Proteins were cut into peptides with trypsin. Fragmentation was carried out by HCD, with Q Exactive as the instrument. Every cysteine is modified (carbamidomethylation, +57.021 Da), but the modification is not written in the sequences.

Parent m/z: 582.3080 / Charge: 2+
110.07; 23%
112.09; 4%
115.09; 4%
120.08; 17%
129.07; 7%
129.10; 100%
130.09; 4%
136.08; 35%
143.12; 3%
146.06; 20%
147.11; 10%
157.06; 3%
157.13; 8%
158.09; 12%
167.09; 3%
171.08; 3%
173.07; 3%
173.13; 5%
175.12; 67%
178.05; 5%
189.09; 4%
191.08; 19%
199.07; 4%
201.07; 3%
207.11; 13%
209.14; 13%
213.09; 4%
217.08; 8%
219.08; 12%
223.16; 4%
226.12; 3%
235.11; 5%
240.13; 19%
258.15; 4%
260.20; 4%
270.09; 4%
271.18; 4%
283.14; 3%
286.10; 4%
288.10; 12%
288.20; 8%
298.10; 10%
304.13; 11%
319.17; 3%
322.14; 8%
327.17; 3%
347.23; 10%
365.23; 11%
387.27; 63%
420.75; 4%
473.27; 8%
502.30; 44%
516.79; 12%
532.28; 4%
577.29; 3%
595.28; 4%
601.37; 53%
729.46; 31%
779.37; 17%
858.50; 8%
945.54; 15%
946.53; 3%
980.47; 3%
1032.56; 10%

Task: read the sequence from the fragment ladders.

For precursor m/z 582.3080 and charge 2+: neutral mass 1162.601 Da.

y fragments, read from the C-terminus, starting with one water and one proton (19.018):
y1 175.12: +156.10 = R
y2 288.20: +113.08 = L/I
y3 387.27: +99.07 = V
y4 502.30: +115.03 = D
y5 601.37: +99.07 = V
y6 729.46: +128.09 = K
y7 858.50: +129.04 = E
y9 1032.56: +174.06 = maybe S + S
Mass difference, last y ion to MH+: 131.05 = M

Reading, N- to C-terminus: M[174.06 Da]EKVDVLR (unresolved stretches are given as masses). Each L may be isoleucine.

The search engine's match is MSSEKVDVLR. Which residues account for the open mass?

SS accounts for the 174.06 gap (calc. 174.064).
Calculated mass 1162.602 Da; observed 1162.601 Da.

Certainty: 0.99
Fragment ions:
- y1, 175.12
- y3, 387.27
- y5, 601.37
- y4, 502.30
- y6, 729.46
- a2, 191.08
- int. EK-H2O, 240.13
- y9^2, 516.79
- y1-NH3, 158.09
- b2, 219.08
- b3-H2O, 288.10
- y6^2, 365.23
- y9, 1032.56
- y2, 288.20
- y7, 858.50
- y8^2, 473.27
- int. SE, 217.08
- y2-NH3, 271.18
- y7-H2O^2, 420.75
- int. SE-H2O, 199.07
- int. SE-CO, 189.09
- int. EK, 258.15
- immonium R-NH3, 112.09
- b2-H2O, 201.07